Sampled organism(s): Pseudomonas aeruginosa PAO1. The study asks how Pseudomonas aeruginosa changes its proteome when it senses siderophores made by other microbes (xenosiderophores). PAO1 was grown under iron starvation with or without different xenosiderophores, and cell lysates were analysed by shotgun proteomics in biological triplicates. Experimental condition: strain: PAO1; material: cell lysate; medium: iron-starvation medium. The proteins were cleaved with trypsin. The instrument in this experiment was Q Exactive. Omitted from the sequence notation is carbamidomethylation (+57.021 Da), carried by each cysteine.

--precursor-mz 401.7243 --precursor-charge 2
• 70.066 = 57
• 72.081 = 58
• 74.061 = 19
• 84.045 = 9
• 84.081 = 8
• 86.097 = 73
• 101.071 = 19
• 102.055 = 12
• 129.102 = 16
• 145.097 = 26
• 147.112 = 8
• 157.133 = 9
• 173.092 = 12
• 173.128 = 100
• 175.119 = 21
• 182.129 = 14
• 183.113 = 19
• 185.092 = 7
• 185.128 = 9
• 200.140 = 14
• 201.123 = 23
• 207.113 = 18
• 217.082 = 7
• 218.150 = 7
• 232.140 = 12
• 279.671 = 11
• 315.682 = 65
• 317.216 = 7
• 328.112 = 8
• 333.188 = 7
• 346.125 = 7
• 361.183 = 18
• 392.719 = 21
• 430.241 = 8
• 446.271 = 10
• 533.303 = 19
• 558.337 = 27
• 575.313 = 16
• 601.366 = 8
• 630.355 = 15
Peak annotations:
175.119  y1
232.140  y2
333.188  y3
446.271  y4
533.303  y5
630.355  y6
315.682  y6++
173.092  b2
74.061  a1
145.097  a2
392.719  precursor-H2O++
173.128  int(SL-CO)
183.113  int(SL-H2O)
185.092  int(PS)
201.123  int(SL)
70.066  P immonium
86.097  L/I immonium
What it could be:
  TAPSLTGR (0.99)
Calculated mass: 801.4345 Da
Share of listed intensity explained: 61%
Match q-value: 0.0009
Protein match: AmbC (ambC, Q9I1H1)
Species: Pseudomonas aeruginosa
Neutral mass: 801.434 Da
Order not shown by the fragments: T1-A2